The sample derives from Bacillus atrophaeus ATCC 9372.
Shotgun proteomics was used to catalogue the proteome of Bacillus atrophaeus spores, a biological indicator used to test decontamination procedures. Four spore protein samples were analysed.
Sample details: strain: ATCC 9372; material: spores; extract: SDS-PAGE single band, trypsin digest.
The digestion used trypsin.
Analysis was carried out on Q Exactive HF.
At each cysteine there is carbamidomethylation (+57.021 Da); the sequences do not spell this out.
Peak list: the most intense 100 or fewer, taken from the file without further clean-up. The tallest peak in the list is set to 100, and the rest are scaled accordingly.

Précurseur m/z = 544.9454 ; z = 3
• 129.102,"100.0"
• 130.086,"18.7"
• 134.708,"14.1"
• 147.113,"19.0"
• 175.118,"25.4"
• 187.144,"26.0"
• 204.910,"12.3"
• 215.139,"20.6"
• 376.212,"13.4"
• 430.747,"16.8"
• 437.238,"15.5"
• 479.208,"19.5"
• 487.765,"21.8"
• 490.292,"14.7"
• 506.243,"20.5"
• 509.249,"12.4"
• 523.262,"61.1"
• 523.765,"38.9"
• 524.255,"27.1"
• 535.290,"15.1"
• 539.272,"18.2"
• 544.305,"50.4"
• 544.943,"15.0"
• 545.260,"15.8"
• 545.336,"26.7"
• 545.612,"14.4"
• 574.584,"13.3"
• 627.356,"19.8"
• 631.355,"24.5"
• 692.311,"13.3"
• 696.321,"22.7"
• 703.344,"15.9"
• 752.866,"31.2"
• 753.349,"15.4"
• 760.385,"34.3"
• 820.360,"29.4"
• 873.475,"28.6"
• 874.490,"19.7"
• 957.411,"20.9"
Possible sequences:
- KLTSFVHEYSHER - 0.90
Formula: C73H109N21O22; Monoisotopic mass: 1631.8056 Da; Precursor mass error: +5.4 ppm; Share of listed intensity explained: 19%; Bond coverage: 5 of 12; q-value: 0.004; Protein's organism: Bacillus atrophaeus; Measured neutral mass: 1631.814 Da
Peak labels: 752.866 y12^2+, 820.360 y6, 175.118 y1, 696.321 y11^2+, 957.411 y7, 479.208 y7^2+, 539.272 precursor-17^3+, 544.943 precursor^3+